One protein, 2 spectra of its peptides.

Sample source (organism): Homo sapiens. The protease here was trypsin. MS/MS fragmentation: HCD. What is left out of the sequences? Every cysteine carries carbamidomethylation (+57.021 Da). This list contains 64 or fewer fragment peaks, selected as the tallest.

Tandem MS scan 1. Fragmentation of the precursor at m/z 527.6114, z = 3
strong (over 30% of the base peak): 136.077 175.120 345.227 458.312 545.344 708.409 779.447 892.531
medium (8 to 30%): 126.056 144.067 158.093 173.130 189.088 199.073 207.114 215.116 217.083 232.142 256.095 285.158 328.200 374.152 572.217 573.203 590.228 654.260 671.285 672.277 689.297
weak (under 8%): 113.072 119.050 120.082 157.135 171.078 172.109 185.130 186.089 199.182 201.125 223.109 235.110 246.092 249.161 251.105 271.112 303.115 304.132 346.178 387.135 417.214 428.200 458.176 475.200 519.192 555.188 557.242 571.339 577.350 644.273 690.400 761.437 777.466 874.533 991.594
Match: DTGMNAVIAYSIIGR, probability 99%
Annotated peaks: 136.08 -> immonium Y, 157.14 -> internal IA-CO, 158.09 -> y1-NH3, 173.13 -> internal SI-CO, 175.12 -> y1, 185.13 -> internal IA, 186.09 -> internal NA, 189.09 -> a2, 199.07 -> b2-H2O, 201.13 -> internal SI, 207.11 -> internal AY-CO, 215.12 -> y2-NH3, 217.08 -> b2, 223.11 -> internal YS-CO, 232.14 -> y2, 235.11 -> internal AY, 246.09 -> internal MN, 251.11 -> internal YS, 256.10 -> b3-H2O, 285.16 -> internal NAV, 303.12 -> internal GMN, 328.20 -> y3-NH3, 345.23 -> y3, 374.15 -> internal GMNA, 387.14 -> b4-H2O, 458.31 -> y4, 519.19 -> b5, 545.34 -> y5, 572.22 -> b6-H2O, 573.20 -> b6-NH3, 590.23 -> b6, 671.29 -> b7-H2O, 672.28 -> b7-NH3, 689.30 -> b7, 690.40 -> y6-H2O, 708.41 -> y6, 761.44 -> y7-H2O, 779.45 -> y7, 892.53 -> y8, 991.59 -> y9

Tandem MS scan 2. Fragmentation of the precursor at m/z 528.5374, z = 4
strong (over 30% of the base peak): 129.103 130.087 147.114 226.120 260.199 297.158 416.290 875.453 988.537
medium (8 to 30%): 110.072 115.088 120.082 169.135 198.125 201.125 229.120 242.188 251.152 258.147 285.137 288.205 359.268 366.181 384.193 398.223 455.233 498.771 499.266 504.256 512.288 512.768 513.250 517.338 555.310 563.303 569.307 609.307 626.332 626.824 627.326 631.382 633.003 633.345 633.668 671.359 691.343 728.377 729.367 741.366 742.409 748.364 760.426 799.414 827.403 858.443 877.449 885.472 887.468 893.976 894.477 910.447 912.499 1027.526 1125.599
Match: VPQASKDLFHLDENTGVIK, probability 99%
Annotated peaks: 110.07 -> immonium H, 120.08 -> immonium F, 129.10 -> y1-H2O, 130.09 -> y1-NH3, 147.11 -> y1, 169.14 -> a2, 198.13 -> internal PQ-CO, 201.13 -> internal DL-CO, 226.12 -> internal PQ, 229.12 -> internal DL, 242.19 -> y2-H2O, 251.15 -> internal HL, 258.15 -> internal TGV, 260.20 -> y2, 285.14 -> internal FH, 297.16 -> internal PQA, 359.27 -> y3, 366.18 -> internal HLD, 384.19 -> internal PQAS, 398.22 -> internal LFH, 416.29 -> y4, 512.29 -> internal PQASK, 513.25 -> internal DLFH, 517.34 -> y5, 563.30 -> y10²⁺, 631.38 -> y6, 671.36 -> y18³⁺, 742.41 -> y7-H2O, 760.43 -> y7, 875.45 -> y8, 893.98 -> y16²⁺, 894.48 -> y16²⁺ iso1, 988.54 -> y9, 1125.60 -> y10

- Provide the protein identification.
  Protocadherin-20 (PCDH20, Q8N6Y1).

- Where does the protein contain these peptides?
  VPQASKDLFHLDENTGVIK (363-381), DTGMNAVIAYSIIGR (773-787).

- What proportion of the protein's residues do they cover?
  34 of 951 residues; coverage 4%.